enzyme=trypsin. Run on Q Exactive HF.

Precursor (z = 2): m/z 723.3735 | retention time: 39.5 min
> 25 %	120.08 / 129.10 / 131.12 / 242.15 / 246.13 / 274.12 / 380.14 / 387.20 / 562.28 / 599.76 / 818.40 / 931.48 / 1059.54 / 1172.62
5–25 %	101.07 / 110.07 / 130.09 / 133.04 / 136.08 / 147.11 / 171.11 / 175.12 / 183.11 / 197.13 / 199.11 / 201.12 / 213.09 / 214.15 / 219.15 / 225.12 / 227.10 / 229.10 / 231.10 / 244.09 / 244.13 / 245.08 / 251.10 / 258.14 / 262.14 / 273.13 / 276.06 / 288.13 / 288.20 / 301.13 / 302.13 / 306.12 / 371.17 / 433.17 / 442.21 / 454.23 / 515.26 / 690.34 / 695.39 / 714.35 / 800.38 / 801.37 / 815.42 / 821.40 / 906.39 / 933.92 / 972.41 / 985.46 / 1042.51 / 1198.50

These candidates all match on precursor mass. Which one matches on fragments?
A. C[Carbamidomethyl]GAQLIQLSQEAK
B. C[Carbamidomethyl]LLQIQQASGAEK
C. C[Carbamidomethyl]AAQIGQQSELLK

B. Matches among the b and y ions: 2 for A, 10 for B and 1 for C.

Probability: 0.99
Fragment ions: 147.11 = y1, 562.28 = y6, 690.34 = y7, 818.40 = y8, 931.48 = y9, 1059.54 = y10, 1172.62 = y11, 274.12 = b2, 387.20 = b3, 515.26 = b4, 129.10 = y1-H2O, 130.09 = y1-NH3, 258.14 = y2-H2O, 273.13 = y6-NH3²⁺, 800.38 = y8-H2O, 801.37 = y8-NH3, 1042.51 = y10-NH3, 133.04 = a1, 246.13 = a2, 214.15 = LQ-CO internal, 242.15 = LQ internal, 101.07 = Imm-Q